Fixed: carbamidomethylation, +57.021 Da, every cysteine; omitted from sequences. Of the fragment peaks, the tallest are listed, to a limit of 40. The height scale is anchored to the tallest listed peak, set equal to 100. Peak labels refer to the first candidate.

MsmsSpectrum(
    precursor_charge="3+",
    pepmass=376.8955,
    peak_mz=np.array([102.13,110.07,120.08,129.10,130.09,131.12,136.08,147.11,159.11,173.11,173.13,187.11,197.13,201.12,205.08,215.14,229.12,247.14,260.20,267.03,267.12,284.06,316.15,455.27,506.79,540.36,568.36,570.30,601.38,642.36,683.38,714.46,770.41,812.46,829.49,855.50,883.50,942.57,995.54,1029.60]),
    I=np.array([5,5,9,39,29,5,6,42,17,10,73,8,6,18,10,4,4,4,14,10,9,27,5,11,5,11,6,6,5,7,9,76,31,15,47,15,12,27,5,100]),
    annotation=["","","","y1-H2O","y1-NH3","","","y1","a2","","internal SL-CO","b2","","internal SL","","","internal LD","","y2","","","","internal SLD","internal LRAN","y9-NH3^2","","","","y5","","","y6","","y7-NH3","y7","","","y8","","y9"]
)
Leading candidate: VSLDLRANLK
Estimated probability: 99%
Other contenders: none found
Modified residues: none | Elemental formula: C49H89N15O15 | Monoisotopic mass: 1127.6663 Da | Error: -1.4 ppm | Observed mass: 1127.665 Da | Residues whose order the peaks leave open: R6-N8

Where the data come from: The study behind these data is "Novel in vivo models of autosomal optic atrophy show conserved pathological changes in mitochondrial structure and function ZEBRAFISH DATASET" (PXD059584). The sample was prepared from Danio rerio. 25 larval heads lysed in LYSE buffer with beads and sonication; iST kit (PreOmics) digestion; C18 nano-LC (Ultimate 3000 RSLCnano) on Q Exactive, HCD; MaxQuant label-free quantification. Sample details: material: larval heads. Proteolysis was carried out with trypsin. Which instrument? Q Exactive. Charge deconvolution was applied to those fragments whose charge was readable.